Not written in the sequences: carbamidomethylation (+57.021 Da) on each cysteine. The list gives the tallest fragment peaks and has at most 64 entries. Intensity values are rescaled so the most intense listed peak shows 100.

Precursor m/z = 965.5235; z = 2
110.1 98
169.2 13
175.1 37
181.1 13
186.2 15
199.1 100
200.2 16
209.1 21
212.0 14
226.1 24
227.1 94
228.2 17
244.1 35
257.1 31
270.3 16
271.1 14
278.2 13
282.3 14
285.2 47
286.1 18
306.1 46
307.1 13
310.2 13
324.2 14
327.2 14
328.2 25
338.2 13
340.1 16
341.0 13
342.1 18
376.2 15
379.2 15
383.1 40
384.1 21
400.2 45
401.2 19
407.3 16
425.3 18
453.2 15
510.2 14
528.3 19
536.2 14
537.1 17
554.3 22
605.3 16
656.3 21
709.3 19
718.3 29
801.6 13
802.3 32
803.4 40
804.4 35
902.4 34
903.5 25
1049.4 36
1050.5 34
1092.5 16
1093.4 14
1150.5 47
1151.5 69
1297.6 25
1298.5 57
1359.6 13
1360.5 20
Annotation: y1 +R (175.1) | y3 +PQ (400.2) | y4 +Q (528.3) | y5 +Q (656.3) | y6 +F (803.4) | y7 +V (902.4) | y8 +F (1049.4) | y9 +T (1150.5) | y10 +F (1297.6) | y11++ +H (718.3) | y13++ +PA (802.3) | b2 +LL (227.1) | b3 +T (328.2) | b4 +P (425.3) | y2-H2O (285.2) | y3-NH3 (383.1) | y4-H2O (510.2) | b2-H2O (209.1) | b3-H2O (310.2) | b4-H2O (407.3) | a2 (199.1) | a6 (605.3) | imm. H (110.1) | y7 13C (903.5)
Possible sequences:
1. LLTPAHFTFVFQQPQR - confident
Modified residues: none; Molecular formula: C92H136N24O22; Precursor mass error: +3.3 ppm; Share of listed intensity explained: 52%; Bonds covered: 13 of 15; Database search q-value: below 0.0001

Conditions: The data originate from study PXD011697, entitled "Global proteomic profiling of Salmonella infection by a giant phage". The material is from Salmonella phage SPN3US. The peptides come from proteins digested with trypsin. Spectra from Orbitrap Fusion Lumos. Low-resolution MS/MS; allow 0.5 m/z on fragment masses.